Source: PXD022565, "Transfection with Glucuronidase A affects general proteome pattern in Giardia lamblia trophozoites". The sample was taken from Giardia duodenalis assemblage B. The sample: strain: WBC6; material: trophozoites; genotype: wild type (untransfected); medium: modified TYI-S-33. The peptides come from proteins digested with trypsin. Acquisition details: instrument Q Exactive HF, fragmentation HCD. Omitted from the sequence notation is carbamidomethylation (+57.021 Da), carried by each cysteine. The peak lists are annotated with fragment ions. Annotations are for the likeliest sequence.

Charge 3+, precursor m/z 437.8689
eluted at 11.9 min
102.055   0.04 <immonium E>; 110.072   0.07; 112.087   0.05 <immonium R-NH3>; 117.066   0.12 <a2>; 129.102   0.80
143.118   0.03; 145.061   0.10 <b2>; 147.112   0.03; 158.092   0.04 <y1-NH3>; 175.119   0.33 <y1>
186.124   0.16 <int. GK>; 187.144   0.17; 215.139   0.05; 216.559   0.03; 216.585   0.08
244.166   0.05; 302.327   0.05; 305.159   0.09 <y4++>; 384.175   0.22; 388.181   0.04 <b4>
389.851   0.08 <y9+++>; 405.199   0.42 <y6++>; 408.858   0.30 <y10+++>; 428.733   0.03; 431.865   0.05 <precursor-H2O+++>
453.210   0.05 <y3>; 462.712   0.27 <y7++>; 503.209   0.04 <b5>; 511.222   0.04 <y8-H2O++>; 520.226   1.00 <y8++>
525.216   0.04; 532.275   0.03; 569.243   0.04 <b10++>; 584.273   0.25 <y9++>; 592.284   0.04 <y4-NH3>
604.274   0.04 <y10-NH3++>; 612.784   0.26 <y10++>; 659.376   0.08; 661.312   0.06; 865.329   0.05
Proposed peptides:
1) SGKDDAERYDR - almost certain
PTMs: none | Theoretical neutral mass: 1310.5851 Da | Intensity explained: 67% | Bonds covered: 8 of 10 | Neutral mass: 1310.585 Da